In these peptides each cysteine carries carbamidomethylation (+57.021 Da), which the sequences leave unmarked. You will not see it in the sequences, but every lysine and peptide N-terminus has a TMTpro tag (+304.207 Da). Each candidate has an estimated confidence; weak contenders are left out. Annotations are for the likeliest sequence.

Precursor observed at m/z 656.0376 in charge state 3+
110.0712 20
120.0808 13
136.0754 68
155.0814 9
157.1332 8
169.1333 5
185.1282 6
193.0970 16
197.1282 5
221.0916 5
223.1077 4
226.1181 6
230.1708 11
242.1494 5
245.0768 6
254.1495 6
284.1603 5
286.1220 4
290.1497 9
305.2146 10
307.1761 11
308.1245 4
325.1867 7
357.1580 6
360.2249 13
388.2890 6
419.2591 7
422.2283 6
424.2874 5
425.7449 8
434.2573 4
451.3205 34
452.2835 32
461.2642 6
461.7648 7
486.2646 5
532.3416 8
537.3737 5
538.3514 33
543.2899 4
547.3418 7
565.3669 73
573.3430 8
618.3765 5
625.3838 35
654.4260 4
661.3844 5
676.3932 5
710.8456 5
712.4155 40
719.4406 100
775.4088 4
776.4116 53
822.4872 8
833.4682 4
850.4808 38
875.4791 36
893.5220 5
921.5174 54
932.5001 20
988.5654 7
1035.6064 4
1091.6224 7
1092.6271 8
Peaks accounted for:
451.3205	y1
538.3514	y2
625.3838	y3
712.4155	y4
875.4791	y5
932.5001	y6
452.2835	b1
565.3669	b2
719.4406	b4
850.4808	b5
921.5174	b6
1091.6224	b8
424.2874	a1
537.3737	a2
822.4872	a5
893.5220	a6
155.0814	int. PG
157.1332	int. AI-28
185.1282	int. AI
193.0970	int. GY-28
221.0916	int. GY
242.1494	int. AIG
286.1220	int. PGM
308.1245	int. GYS
357.1580	int. PGMA
120.0808	immonium F
136.0754	immonium Y
305.2146	whole tag
1092.6271	b8+i
Call: FLPGMAIGYSSSK - confident
Mods: only the fixed ones
Elemental formula: C78[13C]14H146N16[15N]4O24S
Theoretical neutral mass: 1965.0891 Da
Explained intensity: 71%
Backbone bonds with an ion: 11 of 12
Measured neutral mass: 1965.091 Da

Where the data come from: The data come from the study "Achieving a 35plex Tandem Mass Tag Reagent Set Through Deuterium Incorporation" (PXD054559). Organism: Homo sapiens. Sample conditions: material: cells. Proteolytic enzyme: trypsin. The fragmentation method was HCD.